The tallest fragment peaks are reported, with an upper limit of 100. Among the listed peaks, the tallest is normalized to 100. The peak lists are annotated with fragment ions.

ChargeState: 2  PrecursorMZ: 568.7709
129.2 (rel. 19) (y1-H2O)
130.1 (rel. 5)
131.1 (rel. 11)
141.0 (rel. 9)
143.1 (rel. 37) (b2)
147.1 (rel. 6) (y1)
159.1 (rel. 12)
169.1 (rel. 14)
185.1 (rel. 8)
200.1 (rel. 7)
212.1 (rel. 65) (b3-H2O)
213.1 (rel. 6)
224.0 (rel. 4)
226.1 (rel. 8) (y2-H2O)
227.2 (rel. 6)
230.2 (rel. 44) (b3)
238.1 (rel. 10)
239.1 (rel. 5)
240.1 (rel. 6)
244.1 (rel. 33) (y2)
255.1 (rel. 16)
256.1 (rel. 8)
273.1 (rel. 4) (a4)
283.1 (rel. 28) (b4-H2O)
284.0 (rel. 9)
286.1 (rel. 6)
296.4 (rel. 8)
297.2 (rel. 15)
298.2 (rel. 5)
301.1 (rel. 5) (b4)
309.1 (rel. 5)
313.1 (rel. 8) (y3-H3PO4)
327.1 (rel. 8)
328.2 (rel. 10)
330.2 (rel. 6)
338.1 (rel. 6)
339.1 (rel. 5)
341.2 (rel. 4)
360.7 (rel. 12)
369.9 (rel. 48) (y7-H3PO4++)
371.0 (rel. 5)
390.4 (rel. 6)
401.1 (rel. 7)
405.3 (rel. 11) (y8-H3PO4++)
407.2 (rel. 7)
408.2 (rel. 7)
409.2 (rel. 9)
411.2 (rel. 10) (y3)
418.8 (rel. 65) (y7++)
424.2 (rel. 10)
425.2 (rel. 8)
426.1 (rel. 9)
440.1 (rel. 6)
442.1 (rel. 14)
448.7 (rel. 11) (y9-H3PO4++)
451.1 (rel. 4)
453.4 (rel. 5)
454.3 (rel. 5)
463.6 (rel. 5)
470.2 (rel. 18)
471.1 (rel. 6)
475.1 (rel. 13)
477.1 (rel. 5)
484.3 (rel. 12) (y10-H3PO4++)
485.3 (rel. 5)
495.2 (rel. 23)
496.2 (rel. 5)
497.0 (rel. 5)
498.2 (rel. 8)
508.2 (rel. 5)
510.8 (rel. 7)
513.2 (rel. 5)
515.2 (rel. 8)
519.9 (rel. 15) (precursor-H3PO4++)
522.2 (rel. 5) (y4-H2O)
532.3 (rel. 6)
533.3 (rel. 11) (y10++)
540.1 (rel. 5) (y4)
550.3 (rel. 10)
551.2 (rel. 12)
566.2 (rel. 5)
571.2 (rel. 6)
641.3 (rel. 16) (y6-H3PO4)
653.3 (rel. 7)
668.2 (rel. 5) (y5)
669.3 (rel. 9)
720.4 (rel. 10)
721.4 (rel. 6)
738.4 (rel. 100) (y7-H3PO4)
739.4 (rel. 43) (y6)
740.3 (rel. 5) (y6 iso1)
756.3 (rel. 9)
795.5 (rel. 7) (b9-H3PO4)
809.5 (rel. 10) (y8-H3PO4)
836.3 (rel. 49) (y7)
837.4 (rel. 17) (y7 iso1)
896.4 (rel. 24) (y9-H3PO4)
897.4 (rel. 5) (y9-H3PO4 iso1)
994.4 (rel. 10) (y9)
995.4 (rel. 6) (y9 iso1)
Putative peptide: AASAPAKES(+79.97)PK [firm, 99%]
Elemental formula: C45H78N13O19P; Calculated mass: 1135.5275 Da; Error: -0.2 ppm; Bond coverage: 10 of 10; Protein match: Treacle protein (Tcof1, O08784); Organism: Mus musculus

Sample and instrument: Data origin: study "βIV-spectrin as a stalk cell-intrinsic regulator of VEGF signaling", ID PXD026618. Organism: Mus musculus. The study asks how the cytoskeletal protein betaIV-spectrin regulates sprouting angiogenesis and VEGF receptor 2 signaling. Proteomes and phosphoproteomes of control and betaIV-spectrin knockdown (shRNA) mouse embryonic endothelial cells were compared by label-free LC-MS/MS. Sample details: material: endothelial cells; extract: phosphopeptide enrichment, Fe-NTA. Spectra from Orbitrap Fusion Lumos. Low-resolution MS/MS; allow 0.5 m/z on fragment masses.